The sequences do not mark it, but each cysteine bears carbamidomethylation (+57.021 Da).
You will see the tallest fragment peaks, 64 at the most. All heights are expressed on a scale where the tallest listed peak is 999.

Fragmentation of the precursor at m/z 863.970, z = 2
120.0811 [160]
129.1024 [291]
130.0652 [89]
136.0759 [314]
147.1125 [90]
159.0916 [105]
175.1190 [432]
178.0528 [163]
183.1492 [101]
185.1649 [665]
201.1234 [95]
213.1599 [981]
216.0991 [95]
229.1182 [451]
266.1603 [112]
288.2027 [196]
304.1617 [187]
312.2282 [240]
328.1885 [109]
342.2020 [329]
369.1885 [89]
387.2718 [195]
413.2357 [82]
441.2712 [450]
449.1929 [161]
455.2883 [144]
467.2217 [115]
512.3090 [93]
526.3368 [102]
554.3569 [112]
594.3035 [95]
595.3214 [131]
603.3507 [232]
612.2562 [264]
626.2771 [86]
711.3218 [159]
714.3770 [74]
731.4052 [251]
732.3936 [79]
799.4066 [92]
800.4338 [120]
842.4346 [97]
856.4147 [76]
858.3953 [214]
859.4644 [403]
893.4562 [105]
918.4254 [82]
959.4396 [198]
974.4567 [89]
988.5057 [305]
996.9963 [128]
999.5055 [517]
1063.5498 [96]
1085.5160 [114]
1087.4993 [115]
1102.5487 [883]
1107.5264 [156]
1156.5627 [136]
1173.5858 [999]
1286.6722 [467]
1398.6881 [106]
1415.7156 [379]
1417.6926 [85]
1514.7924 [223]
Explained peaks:
y1 +R 175.1190
y2 +I 288.2027
y3 +V 387.2718
y5 +SE 603.3507
y6 +Q 731.4052
y7 +Q 859.4644
y8 +E 988.5057
y9 +N 1102.5487
y10 +A 1173.5858
y11 +L 1286.6722
y12 +E 1415.7156
y13 +V 1514.7924
b2 +LV 213.1599
b3 +V 312.2282
b4 +E 441.2712
b5 +L 554.3569
y6-NH3 714.3770
y7-NH3 842.4346
y9-NH3 1085.5160
y10-NH3 1156.5627
y12-NH3 1398.6881
a2 185.1649
int(VE-CO) 201.1234
int(QS) 216.0991
int(VE) 229.1182
int(VVE) 328.1885
int(VEL) 342.2020
Peptide call: LVVELANEQQSEVIR [99%]
Calculated monoisotopic mass: 1725.9261 Da
Bond coverage: 12 of 14
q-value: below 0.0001
Species: Ectocarpus siliculosus
Precursor neutral mass: 1725.925 Da
Order not shown by the fragments: L1-V2, S11-E12

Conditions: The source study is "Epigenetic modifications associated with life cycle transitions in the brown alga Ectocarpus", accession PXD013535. The specimen is from Ectocarpus siliculosus. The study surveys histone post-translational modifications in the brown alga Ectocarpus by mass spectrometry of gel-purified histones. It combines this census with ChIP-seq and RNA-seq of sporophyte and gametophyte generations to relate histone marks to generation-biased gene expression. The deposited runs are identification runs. Experimental condition: strain: Ec32; material: histones from isolated nuclei; extract: acid-extracted histones, SDS-PAGE gel band, protease digest. The proteins had been digested by trypsin. The instrument was Q Exactive HF-X, and the fragmentation method was HCD.